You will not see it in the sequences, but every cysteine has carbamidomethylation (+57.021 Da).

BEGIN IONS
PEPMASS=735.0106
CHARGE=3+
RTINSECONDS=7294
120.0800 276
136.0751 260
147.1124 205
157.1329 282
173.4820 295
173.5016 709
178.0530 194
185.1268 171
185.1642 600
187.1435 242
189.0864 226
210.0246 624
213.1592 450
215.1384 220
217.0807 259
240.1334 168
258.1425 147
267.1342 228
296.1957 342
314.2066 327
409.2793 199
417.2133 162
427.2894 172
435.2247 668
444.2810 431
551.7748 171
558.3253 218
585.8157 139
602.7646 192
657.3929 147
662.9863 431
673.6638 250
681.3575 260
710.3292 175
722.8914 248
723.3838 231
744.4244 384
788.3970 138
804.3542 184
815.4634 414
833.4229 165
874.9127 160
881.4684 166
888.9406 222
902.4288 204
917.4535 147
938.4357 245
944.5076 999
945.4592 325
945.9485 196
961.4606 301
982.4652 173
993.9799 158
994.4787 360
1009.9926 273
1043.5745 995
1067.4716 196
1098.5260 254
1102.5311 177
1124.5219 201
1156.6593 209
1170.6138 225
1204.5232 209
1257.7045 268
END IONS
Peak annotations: y18(3+) (662.99), y18(2+) M+1 (994.48), y17(2+) (945.46), imm F (120.08), b2 (217.08), y8 (938.44), a2 (189.09), y10 (1204.52), y9 (1067.47), y10(2+) (602.76), y18(2+) (993.98)
Putative peptide: SEPSDTAVLVHEIDTDDGFR 0.90
Molecular formula: C93H143N25O37
Bonds covered: 5 of 19
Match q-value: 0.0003
Source protein: Coiled-coil domain-containing protein R3HCC1L (R3hcc1l, Q8BJM3)
Protein positions: 348-367
Taxon: Mus musculus
Observed mass: 2202.010 Da
Probably mixed in: VLTIVEASVNPISK, 2+, precursor 735.43. Ions: y1 (147.11), b2 (213.16), b3 (314.21), y4 (444.28), y5 (558.33), y6 (657.39), y7 (744.42), y8 (815.46), y9 (944.51), y10 (1043.57), y11 (1156.66), y12 (1257.70)

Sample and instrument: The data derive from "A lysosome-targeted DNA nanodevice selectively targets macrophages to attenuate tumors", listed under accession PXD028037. The sample was taken from Mus musculus. Proteins were subjected to digestion with trypsin. Fragment spectra were generated by HCD and measured on Orbitrap Fusion Lumos.